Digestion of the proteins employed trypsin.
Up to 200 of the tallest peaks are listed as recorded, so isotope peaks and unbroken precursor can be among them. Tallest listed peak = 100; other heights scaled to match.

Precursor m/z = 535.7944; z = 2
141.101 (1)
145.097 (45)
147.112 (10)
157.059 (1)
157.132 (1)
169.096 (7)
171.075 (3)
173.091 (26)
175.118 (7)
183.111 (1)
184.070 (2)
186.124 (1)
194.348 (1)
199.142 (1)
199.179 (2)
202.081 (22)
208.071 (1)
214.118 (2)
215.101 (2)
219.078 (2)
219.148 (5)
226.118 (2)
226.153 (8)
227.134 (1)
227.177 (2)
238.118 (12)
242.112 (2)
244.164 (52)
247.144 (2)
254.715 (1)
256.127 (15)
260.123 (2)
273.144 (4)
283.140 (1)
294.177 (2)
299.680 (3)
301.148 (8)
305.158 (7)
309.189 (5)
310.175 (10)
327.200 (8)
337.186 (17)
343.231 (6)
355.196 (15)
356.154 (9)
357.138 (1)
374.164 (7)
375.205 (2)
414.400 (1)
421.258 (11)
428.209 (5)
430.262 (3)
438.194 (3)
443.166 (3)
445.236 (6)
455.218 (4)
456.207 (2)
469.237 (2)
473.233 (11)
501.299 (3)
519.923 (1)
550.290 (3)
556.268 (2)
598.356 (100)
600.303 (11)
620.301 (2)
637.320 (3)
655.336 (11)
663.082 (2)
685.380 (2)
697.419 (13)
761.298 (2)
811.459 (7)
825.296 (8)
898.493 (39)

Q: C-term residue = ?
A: K (lysine).

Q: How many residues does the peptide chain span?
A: The peptide has 11 residues.

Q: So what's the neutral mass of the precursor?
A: With 1.00728 as the proton mass, (m/z − 1.00728) × 2 = 1069.574 Da.

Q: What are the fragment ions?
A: y1 147.112, y2 244.164, y3 343.231, y4 430.262, y5 501.299, y6 598.356, y6++ 299.680, y7 697.419, y8 811.459, y9 898.493, b2 173.091, b3 260.123, b4 374.164, b5 473.233, y2-H2O 226.153, y2-NH3 227.134, b3-H2O 242.112, b4-H2O 356.154, b4-NH3 357.138, b5-H2O 455.218, b5-NH3 456.207, a2 145.097, a5 445.236, int PA-CO 141.101, int PA 169.096, int SN-H2O 184.070, int NV-CO 186.124, int SN 202.081, int NV 214.118, int PAS-H2O 238.118, int PAS 256.127, int SNV-H2O 283.140, int SNV 301.148, int VPAS 355.196

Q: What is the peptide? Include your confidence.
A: TASNVPASVPK [99%]

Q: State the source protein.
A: Eukaryotic translation initiation factor 4G (EIF4G, Q76E23), residues 200 to 210; number of other genes with the same peptide: 3.

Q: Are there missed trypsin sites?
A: There are none.

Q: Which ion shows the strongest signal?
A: The ion y6 gives the peak at m/z 598.356; it corresponds to the last 6 residues (PASVPK), charge 1+.

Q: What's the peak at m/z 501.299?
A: The signal at m/z 501.299 is annotated y5: the last 5 residues (ASVPK), charge 1+.